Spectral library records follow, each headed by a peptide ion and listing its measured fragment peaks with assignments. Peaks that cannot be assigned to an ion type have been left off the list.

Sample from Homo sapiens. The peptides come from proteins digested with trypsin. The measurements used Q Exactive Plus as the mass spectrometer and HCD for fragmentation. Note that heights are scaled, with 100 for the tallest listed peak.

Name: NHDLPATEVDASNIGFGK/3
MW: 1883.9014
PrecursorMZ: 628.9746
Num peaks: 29
110.071 12 Imm-H
120.081 16 Imm-F
129.103 31 y1-H2O
147.113 14 y1
204.135 22 y2
213.088 9 internal-TE-H2O
215.103 8 internal-VD
231.097 16 internal-TE
252.109 16 b2
289.141 12 b5++
351.204 18 y3
366.177 28 b7-H2O++
367.134 24 b3
375.179 9 b7++
408.226 45 y4
430.699 39 b8-H2O++
480.221 73 b4
521.308 23 y5
635.352 26 y6
648.310 41 b6
722.382 50 y7
731.340 43 b7-H2O
749.351 23 b7
793.417 34 y8
860.395 14 b8-H2O
878.400 76 b8
890.440 8 y9-H2O
908.445 100 y9
1007.512 31 y10
How sure: high

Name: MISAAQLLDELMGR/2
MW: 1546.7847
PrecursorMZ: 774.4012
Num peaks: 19
159.077 13 internal-SA
200.104 11 internal-AQ
217.137 100 a2
230.113 12 internal-SAA
232.141 29 y2
245.133 22 b2
332.164 23 b3
363.180 8 y3
385.194 12 b4-H2O
474.240 12 b5
605.308 25 y5
720.340 43 y6
833.415 67 y7
946.503 53 y8
1057.546 12 y9-NH3
1074.556 58 y9
1145.596 35 y10
1216.642 25 y11
1303.662 75 y12
How sure: high

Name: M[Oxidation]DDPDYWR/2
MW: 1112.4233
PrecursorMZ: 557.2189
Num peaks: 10
136.075 36 Imm-Y
175.118 37 y1
199.072 11 b2-CH4SO
263.069 22 b2
361.199 14 y2
378.097 16 b3
524.263 22 y3
639.286 11 y4
736.340 100 y5
851.366 20 y6
How sure: high